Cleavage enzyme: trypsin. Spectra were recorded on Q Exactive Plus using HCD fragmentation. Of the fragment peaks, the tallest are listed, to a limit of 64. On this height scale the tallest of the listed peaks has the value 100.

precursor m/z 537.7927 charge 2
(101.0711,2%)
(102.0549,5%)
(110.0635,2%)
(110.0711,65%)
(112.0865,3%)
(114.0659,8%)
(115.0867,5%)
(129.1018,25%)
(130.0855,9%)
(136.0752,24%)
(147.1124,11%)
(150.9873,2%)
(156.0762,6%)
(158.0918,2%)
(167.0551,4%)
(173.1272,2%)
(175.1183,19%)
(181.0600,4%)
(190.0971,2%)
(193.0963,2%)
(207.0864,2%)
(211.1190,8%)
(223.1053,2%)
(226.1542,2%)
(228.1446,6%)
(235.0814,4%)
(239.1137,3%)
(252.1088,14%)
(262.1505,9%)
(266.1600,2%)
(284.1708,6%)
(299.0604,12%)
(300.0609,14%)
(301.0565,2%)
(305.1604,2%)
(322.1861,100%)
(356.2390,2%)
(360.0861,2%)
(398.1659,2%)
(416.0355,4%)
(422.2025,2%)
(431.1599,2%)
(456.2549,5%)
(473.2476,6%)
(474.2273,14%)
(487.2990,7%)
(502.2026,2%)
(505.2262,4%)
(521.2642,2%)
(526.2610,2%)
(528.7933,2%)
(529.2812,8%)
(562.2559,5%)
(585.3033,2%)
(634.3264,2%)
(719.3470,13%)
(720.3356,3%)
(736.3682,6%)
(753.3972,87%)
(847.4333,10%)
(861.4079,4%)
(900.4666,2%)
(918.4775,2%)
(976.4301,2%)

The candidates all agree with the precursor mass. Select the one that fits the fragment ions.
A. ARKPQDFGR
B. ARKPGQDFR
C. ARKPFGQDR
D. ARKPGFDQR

Answer: B
Matching the b and y ions to the spectrum gives 6 for A, 8 for B, 6 for C and 6 for D.

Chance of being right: 0.99
Identified fragments: 101.0711 imm(Q); 112.0865 imm(R-NH3); 158.0918 y1-NH3; 175.1183 y1; 211.1190 b2-NH3; 226.1542 internal KP; 228.1446 b2; 305.1604 y2-NH3; 322.1861 y2; 356.2390 b3; 398.1659 internal PGQD; 529.2812 precursor-NH3++; 719.3470 y6; 736.3682 b7-NH3; 753.3972 b7; 847.4333 y7; 900.4666 b8